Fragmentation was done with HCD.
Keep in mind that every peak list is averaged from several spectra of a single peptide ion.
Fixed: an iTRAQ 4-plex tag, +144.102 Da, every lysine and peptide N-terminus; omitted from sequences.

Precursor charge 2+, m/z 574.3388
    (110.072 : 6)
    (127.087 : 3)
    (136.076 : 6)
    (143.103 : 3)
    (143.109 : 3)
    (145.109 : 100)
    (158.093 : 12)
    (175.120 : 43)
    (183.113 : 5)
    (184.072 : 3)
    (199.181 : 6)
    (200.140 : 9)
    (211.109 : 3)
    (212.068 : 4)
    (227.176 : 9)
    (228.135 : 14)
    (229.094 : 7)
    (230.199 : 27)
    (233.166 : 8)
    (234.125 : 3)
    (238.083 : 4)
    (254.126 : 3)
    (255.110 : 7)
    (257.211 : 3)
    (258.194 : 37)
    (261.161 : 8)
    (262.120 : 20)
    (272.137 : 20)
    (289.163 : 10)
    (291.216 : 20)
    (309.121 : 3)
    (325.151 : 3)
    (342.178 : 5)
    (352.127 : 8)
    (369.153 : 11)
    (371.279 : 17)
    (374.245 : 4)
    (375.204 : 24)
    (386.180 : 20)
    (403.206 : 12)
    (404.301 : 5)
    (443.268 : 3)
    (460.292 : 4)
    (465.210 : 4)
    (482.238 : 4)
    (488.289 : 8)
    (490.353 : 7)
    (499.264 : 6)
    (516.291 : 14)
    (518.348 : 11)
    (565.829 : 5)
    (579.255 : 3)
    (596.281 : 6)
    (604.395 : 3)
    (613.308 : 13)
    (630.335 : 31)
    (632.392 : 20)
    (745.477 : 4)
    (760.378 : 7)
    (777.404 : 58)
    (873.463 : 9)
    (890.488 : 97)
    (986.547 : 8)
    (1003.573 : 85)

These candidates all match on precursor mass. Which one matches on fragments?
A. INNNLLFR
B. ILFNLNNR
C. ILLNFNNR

It's B: ILFNLNNR.

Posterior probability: 99%
Assignments:
ion	m/z
whole tag	145.109
y1-NH3	158.093
y1	175.120
int NL-CO	200.140
int NL	228.135
int NN	229.094
a1	230.199
int LF-CO	233.166
int FN-CO	234.125
b1	258.194
int LF	261.161
int FN	262.120
y2-NH3	272.137
y2	289.163
int NLN	342.178
b2	371.279
int LFN	375.204
y3-NH3	386.180
y3	403.206
int LFNL	488.289
a3	490.353
y4-NH3	499.264
y4	516.291
b3	518.348
precursor-NH3++	565.829
a4	604.395
y5-NH3	613.308
y5	630.335
b4	632.392
b5	745.477
y6-NH3	760.378
y6	777.404
y7-NH3	873.463
y7	890.488